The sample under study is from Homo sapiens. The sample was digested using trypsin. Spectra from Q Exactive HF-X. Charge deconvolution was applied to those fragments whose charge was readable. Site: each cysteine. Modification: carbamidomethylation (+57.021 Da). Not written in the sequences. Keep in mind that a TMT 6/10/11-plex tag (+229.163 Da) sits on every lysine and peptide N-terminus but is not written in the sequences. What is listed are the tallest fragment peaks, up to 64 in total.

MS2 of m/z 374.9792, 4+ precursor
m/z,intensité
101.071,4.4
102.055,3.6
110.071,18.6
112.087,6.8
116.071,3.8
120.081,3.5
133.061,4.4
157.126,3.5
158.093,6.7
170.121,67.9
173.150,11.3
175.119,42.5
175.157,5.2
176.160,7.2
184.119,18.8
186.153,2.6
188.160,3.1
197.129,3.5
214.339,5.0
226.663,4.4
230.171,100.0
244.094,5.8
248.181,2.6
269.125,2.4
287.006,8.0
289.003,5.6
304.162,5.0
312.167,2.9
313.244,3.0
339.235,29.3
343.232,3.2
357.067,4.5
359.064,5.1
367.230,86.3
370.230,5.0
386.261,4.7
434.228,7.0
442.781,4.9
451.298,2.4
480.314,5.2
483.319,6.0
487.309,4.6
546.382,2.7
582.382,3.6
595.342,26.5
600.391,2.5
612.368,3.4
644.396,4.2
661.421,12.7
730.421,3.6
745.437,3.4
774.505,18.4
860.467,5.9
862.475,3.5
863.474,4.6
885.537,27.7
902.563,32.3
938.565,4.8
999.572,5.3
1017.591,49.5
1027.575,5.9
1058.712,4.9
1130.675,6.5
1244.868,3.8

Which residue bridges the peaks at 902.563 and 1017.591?
It works out to 115.028, which fits aspartate (D) (residue mass 115.027).

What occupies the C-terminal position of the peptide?
It is arginine (R).

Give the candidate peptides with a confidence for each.
HIDQLKER [0.99]

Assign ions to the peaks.
immonium Q = 101.07, immonium E = 102.06, immonium H = 110.07, immonium R-NH3 = 112.09, y1-NH3 = 158.09, y1 = 175.12, b1 2+ = 184.12, tag ion = 230.17, int(DQ) = 244.09, y2 = 304.16, a1 = 339.24, b1 = 367.23, y5-H2O 2+ = 442.78, b2 = 480.31, int(KE) = 487.31, int(LKE-H2O) = 582.38, b3 = 595.34, int(LKE) = 600.39, y3-NH3 = 644.40, y3 = 661.42, y4 = 774.51, y5-NH3 = 885.54, y5 = 902.56, y6-H2O = 999.57, y6 = 1017.59, y7 = 1130.68

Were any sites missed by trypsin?
The missed-cleavage count is 1, with no cut after K6.

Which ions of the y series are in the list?
y1, y2, y3, y4, y5, y6 and y7.

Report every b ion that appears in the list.
b1, b2 and b3.

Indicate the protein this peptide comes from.
DNA-directed RNA polymerase II subunit RPB2 (POLR2B, P30876), residues 639 to 646.